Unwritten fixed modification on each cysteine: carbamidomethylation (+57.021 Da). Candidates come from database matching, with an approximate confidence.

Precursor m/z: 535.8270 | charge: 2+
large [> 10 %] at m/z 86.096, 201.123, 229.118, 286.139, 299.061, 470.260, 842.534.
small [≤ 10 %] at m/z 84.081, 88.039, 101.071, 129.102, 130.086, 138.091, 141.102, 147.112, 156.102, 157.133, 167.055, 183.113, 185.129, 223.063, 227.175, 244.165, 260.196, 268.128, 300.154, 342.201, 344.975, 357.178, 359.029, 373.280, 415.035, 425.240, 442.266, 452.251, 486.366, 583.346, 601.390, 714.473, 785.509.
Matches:
  DLGALDLIIK (prob. 99%)
Modifications: none | Elemental formula: C49H87N11O15 | Precursor mass error: +1.1 ppm | Cleavages seen: 8 of 9 | From protein: 7-cyano-7-deazaguanine synthase (queC, A0A2A6V7P0) | Residues: 176-185 | Taxon: Helicobacter pylori | Measured neutral mass: 1069.639 Da
Peak annotations:
| m/z | ion |
|---|---|
| 84.081 | Imm-K-NH3 |
| 86.096 | Imm-L/I |
| 88.039 | a1 |
| 129.102 | y1-H2O |
| 130.086 | y1-NH3 |
| 147.112 | y1 |
| 157.133 | int. AL-CO |
| 185.129 | int. AL |
| 201.123 | a2 |
| 227.175 | int. LI |
| 229.118 | b2 |
| 260.196 | y2 |
| 268.128 | b3-H2O |
| 286.139 | b3 |
| 300.154 | int. ALD |
| 342.201 | int. LDL |
| 357.178 | b4 |
| 373.280 | y3 |
| 442.266 | a5 |
| 452.251 | b5-H2O |
| 470.260 | b5 |
| 486.366 | y4 |
| 601.390 | y5 |
| 714.473 | y6 |
| 785.509 | y7 |
| 842.534 | y8 |

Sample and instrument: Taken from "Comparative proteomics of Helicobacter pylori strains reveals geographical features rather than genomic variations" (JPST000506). The sample: organism: Helicobacter pylori. Digestion enzyme: trypsin.